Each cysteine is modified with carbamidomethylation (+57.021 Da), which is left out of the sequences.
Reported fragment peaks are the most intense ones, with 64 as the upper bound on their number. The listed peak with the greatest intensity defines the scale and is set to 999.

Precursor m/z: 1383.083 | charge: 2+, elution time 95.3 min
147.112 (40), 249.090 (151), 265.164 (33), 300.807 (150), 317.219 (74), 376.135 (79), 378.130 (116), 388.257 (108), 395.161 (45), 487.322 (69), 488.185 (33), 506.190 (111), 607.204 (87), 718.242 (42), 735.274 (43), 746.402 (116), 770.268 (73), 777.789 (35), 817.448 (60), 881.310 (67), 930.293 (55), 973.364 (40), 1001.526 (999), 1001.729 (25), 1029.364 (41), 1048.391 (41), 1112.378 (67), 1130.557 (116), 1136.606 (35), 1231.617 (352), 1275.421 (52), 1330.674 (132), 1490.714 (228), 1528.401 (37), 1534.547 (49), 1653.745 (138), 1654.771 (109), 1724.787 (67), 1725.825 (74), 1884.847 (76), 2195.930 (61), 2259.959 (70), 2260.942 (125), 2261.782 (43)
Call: M[Oxidation]TEQPM[Oxidation]MCAYCVTEPSAGSDVAGIK
Est. probability: 50%
Lower-ranked matches: M[Oxidation]TEQPMM[Oxidation]CAYCVTEPSAGSDVAGIK (confidence 45%)
Positional isomers that this scan does not fully resolve.
Protein: Medium-chain specific acyl-CoA dehydrogenase, mitochondrial (Acadm, P08503); Residues: 149-173; Taxon: Rattus norvegicus
Peak identities (first sequence): 1001.53 = y11 | 1231.62 = y13 | 1490.71 = y15 | 249.09 = b2 | 1330.67 = y14 | 378.13 = b3 | 1130.56 = y12 | 746.40 = y8 | 506.19 = b4 | 388.26 = y4 | 607.20 = int. PM[Oxidation]MCA | 376.14 = int. PM[Oxidation]M | 1884.85 = y18 | 317.22 = y3 | 770.27 = int. PM[Oxidation]MCAY | 2259.96 = y21 | 487.32 = y5 | 1112.38 = b9 | 881.31 = b7 | 1724.79 = y17 | 817.45 = y9 | 1534.55 = b12 | 2261.78 = b20-17 | 1048.39 = b9-64 | 147.11 = y1 | 488.19 = b4-18

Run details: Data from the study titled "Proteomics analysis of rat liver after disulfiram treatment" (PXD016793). The sample material stems from Rattus norvegicus. The sample: strain: Sprague-Dawley; material: liver; treatment: none (standard diet alone); dose: 0 mg/kg body weight; medium: standard diet; time: 12 weeks. Proteolytic enzyme: trypsin. MS2 spectra: HCD, acquired on Q Exactive.